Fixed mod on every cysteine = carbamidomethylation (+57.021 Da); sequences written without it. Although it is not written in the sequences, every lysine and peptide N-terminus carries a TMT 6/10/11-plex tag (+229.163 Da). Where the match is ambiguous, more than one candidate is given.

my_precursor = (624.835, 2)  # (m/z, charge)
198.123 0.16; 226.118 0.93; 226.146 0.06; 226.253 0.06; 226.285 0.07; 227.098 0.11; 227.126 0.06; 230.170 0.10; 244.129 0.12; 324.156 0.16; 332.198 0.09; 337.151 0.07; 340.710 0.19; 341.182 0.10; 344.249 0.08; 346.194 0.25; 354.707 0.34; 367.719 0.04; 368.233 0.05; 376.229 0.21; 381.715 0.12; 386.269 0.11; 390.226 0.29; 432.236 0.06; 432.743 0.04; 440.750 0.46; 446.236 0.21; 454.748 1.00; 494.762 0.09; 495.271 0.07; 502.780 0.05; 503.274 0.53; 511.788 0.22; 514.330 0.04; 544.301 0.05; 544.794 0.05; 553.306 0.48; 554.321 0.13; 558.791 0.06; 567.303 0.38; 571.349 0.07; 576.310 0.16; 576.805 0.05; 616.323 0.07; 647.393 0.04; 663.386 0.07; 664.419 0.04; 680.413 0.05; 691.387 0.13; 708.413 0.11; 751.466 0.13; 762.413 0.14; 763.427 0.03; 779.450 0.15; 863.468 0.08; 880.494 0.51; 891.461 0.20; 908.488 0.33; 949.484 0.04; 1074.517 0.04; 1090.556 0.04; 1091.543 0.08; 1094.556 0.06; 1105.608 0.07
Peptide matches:
1) RQGHAEPQP (99%)
Modifications: only the fixed ones
Elemental formula: C50[13C]4H86N17[15N]O16
Theoretical neutral mass: 1247.6574 Da
Neutral mass: 1247.655 Da
Stretches of unproven order: none
Annotated peaks:
198.123 0.16 (n/a); 226.118 0.93 (y2-H2O); 226.146 0.06 (n/a); 226.253 0.06 (n/a); 226.285 0.07 (n/a); 227.098 0.11 (n/a); 227.126 0.06 (n/a); 230.170 0.10 (tag ion); 244.129 0.12 (y2); 324.156 0.16 (y3-NH3); 332.198 0.09 (n/a); 337.151 0.07 (n/a); 340.710 0.19 (n/a); 341.182 0.10 (y3); 344.249 0.08 (n/a); 346.194 0.25 (b4-NH3²⁺); 354.707 0.34 (b4²⁺); 367.719 0.04 (n/a); 368.233 0.05 (n/a); 376.229 0.21 (n/a); 381.715 0.12 (b5-NH3²⁺); 386.269 0.11 (b1); 390.226 0.29 (b5²⁺); 432.236 0.06 (n/a); 432.743 0.04 (n/a); 440.750 0.46 (n/a); 446.236 0.21 (b6-NH3²⁺); 454.748 1.00 (b6²⁺); 494.762 0.09 (b7-NH3²⁺); 495.271 0.07 (n/a); 502.780 0.05 (n/a); 503.274 0.53 (b7²⁺); 511.788 0.22 (n/a); 514.330 0.04 (b2); 544.301 0.05 (n/a); 544.794 0.05 (n/a); 553.306 0.48 (n/a); 554.321 0.13 (b3-NH3); 558.791 0.06 (b8-NH3²⁺); 567.303 0.38 (b8²⁺); 571.349 0.07 (b3); 576.310 0.16 (n/a); 576.805 0.05 (n/a); 616.323 0.07 (p-NH3²⁺); 647.393 0.04 (n/a); 663.386 0.07 (n/a); 664.419 0.04 (n/a); 680.413 0.05 (a4); 691.387 0.13 (b4-NH3); 708.413 0.11 (b4); 751.466 0.13 (n/a); 762.413 0.14 (b5-NH3); 763.427 0.03 (n/a); 779.450 0.15 (b5); 863.468 0.08 (n/a); 880.494 0.51 (a6); 891.461 0.20 (b6-NH3); 908.488 0.33 (b6); 949.484 0.04 (n/a); 1074.517 0.04 (n/a); 1090.556 0.04 (n/a); 1091.543 0.08 (n/a); 1094.556 0.06 (n/a); 1105.608 0.07 (n/a)

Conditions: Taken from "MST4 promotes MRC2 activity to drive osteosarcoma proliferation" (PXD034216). Organism: Homo sapiens. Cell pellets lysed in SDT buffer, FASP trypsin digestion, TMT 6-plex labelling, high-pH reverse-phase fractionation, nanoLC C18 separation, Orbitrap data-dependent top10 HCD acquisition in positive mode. The protease used was trypsin. Measured on Orbitrap Fusion (HCD).